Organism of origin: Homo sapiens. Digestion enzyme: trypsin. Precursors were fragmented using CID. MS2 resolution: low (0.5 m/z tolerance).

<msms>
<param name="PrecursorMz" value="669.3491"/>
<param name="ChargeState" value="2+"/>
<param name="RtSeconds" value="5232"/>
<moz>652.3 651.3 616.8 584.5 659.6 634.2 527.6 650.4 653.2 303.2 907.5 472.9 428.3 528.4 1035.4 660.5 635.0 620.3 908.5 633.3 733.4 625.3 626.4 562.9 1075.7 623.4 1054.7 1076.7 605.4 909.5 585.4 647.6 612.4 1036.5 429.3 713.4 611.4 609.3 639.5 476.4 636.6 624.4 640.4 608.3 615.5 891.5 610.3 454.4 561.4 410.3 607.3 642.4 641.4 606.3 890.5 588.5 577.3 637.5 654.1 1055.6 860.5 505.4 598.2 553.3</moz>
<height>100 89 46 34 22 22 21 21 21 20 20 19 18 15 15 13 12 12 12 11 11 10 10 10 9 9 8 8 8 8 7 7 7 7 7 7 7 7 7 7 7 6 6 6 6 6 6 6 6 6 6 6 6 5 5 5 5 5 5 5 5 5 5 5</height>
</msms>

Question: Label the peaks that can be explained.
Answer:
y(2)	303.2
a(5)	577.3
y(9)²⁺	584.5
b(5)	605.4
y(5)	620.3
y(10)²⁺	634.2
y(6)	733.4
y(7)	907.5
y(7) iso1	908.5
b(9)	1035.4

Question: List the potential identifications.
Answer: AVLFC(+71.04)LSDDKR
Probability correct: 90%

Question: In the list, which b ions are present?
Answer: b5 and b9.

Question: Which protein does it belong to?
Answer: Cofilin-2 (CFL2, Q9Y281), residues 35 to 45.